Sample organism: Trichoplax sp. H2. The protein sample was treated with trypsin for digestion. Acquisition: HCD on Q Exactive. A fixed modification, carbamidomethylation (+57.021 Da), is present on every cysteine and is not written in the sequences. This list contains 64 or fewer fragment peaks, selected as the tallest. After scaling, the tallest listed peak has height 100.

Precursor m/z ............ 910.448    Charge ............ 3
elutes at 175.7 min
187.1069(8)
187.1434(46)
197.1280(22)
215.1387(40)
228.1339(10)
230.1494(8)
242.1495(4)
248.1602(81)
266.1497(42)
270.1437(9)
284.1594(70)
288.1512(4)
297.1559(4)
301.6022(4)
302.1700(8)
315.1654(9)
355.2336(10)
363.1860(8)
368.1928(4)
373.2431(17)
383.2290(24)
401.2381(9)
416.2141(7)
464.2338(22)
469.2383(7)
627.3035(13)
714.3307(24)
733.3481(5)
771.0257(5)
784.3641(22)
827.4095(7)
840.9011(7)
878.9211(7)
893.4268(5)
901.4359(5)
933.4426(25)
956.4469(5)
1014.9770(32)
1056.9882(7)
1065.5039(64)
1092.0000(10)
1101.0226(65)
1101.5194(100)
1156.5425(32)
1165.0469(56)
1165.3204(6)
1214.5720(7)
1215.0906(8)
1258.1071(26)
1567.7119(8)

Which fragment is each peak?
- y2, 248.1602
- y3, 363.1860
- y4, 464.2338
- y5, 627.3035
- y6, 714.3307
- y7, 827.4095
- y8, 956.4469
- y13, 1567.7119
- y13^2+, 784.3641
- y14^2+, 840.9011
- y16^2+, 933.4426
- y17^2+, 1014.9770
- y18^2+, 1065.5039
- y19^2+, 1101.0226
- y20^2+, 1165.0469
- y21^2+, 1214.5720
- y22^2+, 1258.1071
- b2, 215.1387
- b3, 302.1700
- b4, 401.2381
- y2-H2O, 230.1494
- y18-NH3^2+, 1056.9882
- y19-H2O^2+, 1092.0000
- y20-NH3^2+, 1156.5425
- b2-H2O, 197.1280
- b3-H2O, 284.1594
- b4-H2O, 383.2290
- b16-NH3^2+, 878.9211
- a2, 187.1434
- a4, 373.2431
- SV internal, 187.1069
- VQ internal, 228.1339
- QL internal, 242.1495
- SVQ-H2O internal, 297.1559
- SVQ internal, 315.1654
- TSVQ internal, 416.2141
- y19^2+ isotope, 1101.5194

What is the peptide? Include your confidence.
ITSVQATYGQLPDRNEEISYTDTK
Conf.: very high, 99%
Other candidates: n/a

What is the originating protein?
Protein kinase domain-containing protein (TRIADDRAFT_56049, B3RTU3, Trichoplax adhaerens), residues 37 to 60.

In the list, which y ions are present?
y2, y3, y4, y5, y6, y7, y8, y13, y14, y16, y17, y18, y19, y20, y21 and y22.

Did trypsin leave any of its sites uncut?
The enzyme failed to cut after R14, giving a count of 1.